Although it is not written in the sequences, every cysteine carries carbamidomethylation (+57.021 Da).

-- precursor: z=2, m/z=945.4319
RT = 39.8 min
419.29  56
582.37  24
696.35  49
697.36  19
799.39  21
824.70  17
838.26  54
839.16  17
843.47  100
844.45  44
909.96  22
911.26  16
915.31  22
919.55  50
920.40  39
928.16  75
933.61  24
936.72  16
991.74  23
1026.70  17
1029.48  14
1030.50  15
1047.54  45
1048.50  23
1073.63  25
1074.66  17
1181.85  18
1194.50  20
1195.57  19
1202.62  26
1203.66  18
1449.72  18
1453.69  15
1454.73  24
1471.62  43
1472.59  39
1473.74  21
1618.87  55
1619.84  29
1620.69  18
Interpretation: EIAQDMEMVFNYFPR
Certainty: 99%
Elemental formula: C85H124N20O25S2
Intensity explained: 64%
Backbone bonds with an ion: 8 of 14
Observed mass: 1888.849 Da
Identified fragments:
mz,ion
419.29,y3
582.37,y4
696.35,y5
697.36,y5 iso1
799.39,b7-H2O
824.70,y13(2+)
843.47,y6
844.45,y6 iso1
936.72,precursor-H2O(2+)
1029.48,b9-H2O
1030.50,b9-NH3
1047.54,b9
1048.50,b9 iso1
1073.63,y8
1074.66,y8 iso1
1194.50,b10
1195.57,b10 iso1
1202.62,y9
1203.66,y9 iso1
1453.69,b12-H2O
1454.73,b12-NH3
1471.62,b12
1472.59,b12 iso1
1618.87,b13
1619.84,b13 iso1

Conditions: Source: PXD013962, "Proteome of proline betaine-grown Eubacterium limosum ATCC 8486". Sample origin: Eubacterium limosum. Sample conditions: strain: ATCC 8486; material: cells; medium: defined medium with 50 mM proline betaine; treatment: growth substrate proline betaine. Protease used: trypsin. Instrument | Orbitrap Fusion. Low-resolution MS/MS; allow 0.5 m/z on fragment masses.